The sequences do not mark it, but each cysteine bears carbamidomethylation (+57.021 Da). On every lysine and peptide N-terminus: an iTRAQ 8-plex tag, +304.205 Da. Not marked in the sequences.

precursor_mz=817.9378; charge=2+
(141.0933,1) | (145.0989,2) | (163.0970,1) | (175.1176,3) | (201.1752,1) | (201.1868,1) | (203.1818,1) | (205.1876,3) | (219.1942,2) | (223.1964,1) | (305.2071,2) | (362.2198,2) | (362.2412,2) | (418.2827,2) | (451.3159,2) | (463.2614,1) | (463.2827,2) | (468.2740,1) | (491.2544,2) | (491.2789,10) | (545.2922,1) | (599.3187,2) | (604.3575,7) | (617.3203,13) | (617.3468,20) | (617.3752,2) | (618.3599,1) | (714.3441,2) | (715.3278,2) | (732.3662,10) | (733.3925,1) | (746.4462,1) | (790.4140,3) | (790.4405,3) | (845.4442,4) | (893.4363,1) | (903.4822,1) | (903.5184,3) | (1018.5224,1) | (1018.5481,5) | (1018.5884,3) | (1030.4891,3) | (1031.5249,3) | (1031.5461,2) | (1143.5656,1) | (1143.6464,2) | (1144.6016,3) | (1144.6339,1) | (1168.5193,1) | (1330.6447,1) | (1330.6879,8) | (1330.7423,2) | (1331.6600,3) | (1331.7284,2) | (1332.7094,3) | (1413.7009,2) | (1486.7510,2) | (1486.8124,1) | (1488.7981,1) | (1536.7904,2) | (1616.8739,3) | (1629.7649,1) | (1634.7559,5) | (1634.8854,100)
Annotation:
m/z 175.1176: y1 +R
m/z 617.3468: y6
m/z 732.3662: y7 +N[Deamidated]
m/z 845.4442: y8 +I
m/z 1031.5249: y9 +W
m/z 1144.6016: y10 +I
m/z 362.2412: b1 +G
m/z 491.2789: b2 +Q[Deamidated]
m/z 604.3575: b3 +I
m/z 790.4405: b4 +W
m/z 903.5184: b5 +I
m/z 1018.5481: b6 +N[Deamidated]
m/z 599.3187: y6-H2O
m/z 714.3441: y7-H2O
m/z 715.3278: y7-NH3
m/z 463.2827: a2
m/z 1634.8854: precursor
ID: GQ[Deamidated]IWIN[Deamidated]GQSIGR
Confidence: uncertain, 50%
Other possibilities: GQ[Deamidated]IWIN[Deamidated]GQSLGR, uncertain, 50%
The I/L forms fit the peaks equally well.

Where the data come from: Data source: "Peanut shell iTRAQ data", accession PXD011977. Sample organism: Arachis hypogaea. Recorded for this sample: run type: fraction series; material: shell; extract: high-pH reversed-phase peptide fraction; itraq channels: mixed treatment conditions. For digestion, trypsin was used. Instrument of acquisition: TripleTOF 5600.